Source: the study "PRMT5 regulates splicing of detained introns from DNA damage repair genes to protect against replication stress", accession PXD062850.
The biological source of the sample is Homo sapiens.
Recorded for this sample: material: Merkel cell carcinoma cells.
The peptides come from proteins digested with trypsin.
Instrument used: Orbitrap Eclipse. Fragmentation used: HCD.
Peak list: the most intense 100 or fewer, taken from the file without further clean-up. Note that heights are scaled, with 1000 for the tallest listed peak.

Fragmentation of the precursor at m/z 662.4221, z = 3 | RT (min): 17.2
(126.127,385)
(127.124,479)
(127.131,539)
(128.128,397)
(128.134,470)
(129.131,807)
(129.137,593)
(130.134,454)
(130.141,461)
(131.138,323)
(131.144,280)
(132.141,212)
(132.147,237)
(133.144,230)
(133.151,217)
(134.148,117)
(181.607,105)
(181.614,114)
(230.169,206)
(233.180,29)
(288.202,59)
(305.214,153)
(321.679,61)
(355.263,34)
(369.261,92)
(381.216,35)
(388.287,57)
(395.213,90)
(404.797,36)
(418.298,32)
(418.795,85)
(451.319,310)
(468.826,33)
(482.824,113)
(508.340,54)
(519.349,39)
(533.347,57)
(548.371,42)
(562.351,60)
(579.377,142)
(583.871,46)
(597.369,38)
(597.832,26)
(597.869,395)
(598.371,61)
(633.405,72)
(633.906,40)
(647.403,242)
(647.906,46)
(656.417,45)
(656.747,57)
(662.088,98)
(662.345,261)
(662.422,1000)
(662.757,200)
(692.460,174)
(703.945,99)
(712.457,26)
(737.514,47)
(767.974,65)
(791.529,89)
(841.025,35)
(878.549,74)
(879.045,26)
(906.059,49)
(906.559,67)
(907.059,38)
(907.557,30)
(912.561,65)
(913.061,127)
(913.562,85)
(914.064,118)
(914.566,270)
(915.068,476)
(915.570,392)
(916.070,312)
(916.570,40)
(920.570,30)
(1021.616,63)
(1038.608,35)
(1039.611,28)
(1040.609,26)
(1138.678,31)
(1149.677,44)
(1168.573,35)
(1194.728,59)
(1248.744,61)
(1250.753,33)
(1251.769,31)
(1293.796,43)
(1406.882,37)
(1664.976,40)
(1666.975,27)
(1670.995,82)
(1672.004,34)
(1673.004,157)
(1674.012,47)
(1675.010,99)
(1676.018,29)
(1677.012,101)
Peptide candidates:
  [+304.2071]-K[+304.2071]VQTEVLQK[+304.2071]	99%
Mods: a TMTpro tag on the N-terminus, a TMTpro tag on K1 and a TMTpro tag on K9 | Monoisotopic mass: 1984.2502 Da | Matched intensity: 68% | Bonds covered: 8 of 8 | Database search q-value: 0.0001 | Protein match: Probable rRNA-processing protein EBP2 (EBNA1BP2, Q99848) | Location: 179-187 | Species: Homo sapiens | Residues the ladder does not order: none
Fragment assignments: y1 (451.32), y2 (579.38), y3 (692.46), y4 (791.53), y5 (920.57), y6 (1021.62), y7 (1149.68), y8 (1248.74), b1 (737.51), b1^2 (369.26), b2^2 (418.80), b3^2 (482.82), b4^2 (533.35), b5 (1194.73), b5^2 (597.87), b6 (1293.80), b6^2 (647.40), b7 (1406.88), b7^2 (703.95), b8^2 (767.97), y2-NH3 (562.35), p-H2O^3 (656.42), p^3 (662.42), cleaved tag (305.21), reporter ion (126.13), reporter ion (127.12), reporter ion (127.13), reporter ion (128.13), reporter ion (128.13), reporter ion (129.13), reporter ion (129.14), reporter ion (130.13), reporter ion (130.14), reporter ion (131.14), reporter ion (131.14), reporter ion (132.14), reporter ion (132.15), reporter ion (133.14), reporter ion (133.15), reporter ion (134.15), b5^2+i (598.37), b6^2+i (647.91), p-H2O^3+i (656.75), p^3+i (662.76)